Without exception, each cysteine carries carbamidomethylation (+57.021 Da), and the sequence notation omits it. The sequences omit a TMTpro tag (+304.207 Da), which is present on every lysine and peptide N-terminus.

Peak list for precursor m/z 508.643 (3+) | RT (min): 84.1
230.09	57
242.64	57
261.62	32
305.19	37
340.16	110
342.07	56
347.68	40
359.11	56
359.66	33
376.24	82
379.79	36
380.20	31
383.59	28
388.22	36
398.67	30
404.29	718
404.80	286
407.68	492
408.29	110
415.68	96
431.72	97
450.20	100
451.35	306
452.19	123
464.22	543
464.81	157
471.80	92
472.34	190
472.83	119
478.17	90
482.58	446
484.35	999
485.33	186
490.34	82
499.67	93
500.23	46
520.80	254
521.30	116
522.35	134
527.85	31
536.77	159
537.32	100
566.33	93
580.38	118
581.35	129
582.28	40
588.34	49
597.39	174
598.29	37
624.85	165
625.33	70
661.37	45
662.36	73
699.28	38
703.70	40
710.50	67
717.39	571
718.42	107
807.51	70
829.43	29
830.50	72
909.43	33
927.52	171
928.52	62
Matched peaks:
- y4, 484.35
- y4++, 242.64
- y5, 597.39
- y6, 710.50
- y7, 807.51
- y7++, 404.29
- b1, 376.24
- b3, 588.34
- b4, 717.39
- b5++, 407.68
- b6, 927.52
- b6++, 464.22
- b7++, 520.80
- y5-NH3, 580.38
- b4-H2O, 699.28
- b5-H2O++, 398.67
- y4 M+1, 485.33
- y5 M+1, 598.29
- b4 M+1, 718.42
- b6 M+1, 928.52
Plausible peptides: {"APDEPLIPVLR": "99%"}
PTMs: only the fixed ones | Chemical formula: C64[13C]7H119N15[15N]2O19 | Calculated monoisotopic mass: 1522.9044 Da | Protein match: TetR-family transcriptional regulator (KY5_3377c, A0A291QA98) | Observed mass: 1522.907 Da | Stretches of unproven order: P2-D3, P8-R11

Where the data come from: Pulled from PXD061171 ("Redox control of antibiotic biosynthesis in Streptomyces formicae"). Sampled organism(s): Streptomyces formicae. The sample: material: whole-cell biomass; medium: SFM agar; time: 5 days growth. Proteins were proteolysed with trypsin. MS2 spectra: CID, acquired on Orbitrap Eclipse. Fragments were measured at unit resolution, so match them within 0.5 m/z.